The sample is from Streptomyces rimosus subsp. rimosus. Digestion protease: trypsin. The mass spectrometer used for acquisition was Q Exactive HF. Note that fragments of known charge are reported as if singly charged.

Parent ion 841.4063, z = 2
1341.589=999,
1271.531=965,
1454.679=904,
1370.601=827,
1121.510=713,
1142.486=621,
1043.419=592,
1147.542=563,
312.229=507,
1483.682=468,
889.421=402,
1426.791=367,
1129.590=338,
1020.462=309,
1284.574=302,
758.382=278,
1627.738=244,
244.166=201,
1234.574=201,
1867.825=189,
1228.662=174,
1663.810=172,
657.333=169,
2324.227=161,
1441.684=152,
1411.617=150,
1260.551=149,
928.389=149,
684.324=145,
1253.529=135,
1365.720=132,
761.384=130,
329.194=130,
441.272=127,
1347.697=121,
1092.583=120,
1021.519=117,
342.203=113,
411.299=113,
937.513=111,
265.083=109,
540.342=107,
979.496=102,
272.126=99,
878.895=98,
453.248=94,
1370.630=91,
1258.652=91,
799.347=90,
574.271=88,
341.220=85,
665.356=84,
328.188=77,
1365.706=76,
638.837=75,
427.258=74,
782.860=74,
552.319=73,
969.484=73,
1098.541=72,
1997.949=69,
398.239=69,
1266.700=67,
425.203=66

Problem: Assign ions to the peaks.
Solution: y3 329.194, b3 341.220, b4 398.239, y6 657.333, y7 758.382, y14-H2O++ 782.860, y8 889.421, y9 1020.462, y10 1121.510, y11 1284.574, y12 1341.589, y13 1454.679

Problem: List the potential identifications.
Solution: VQIGYTMMTEQAGPR (firm, 99%)

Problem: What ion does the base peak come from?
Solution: m/z 1341.589, ion y12, the last 12 residues (GYTMMTEQAGPR), charge 1+.

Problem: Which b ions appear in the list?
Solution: b3 and b4.

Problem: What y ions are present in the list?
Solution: y3, y6, y7, y8, y9, y10, y11, y12 and y13.

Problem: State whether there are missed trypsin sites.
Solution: Count: 0.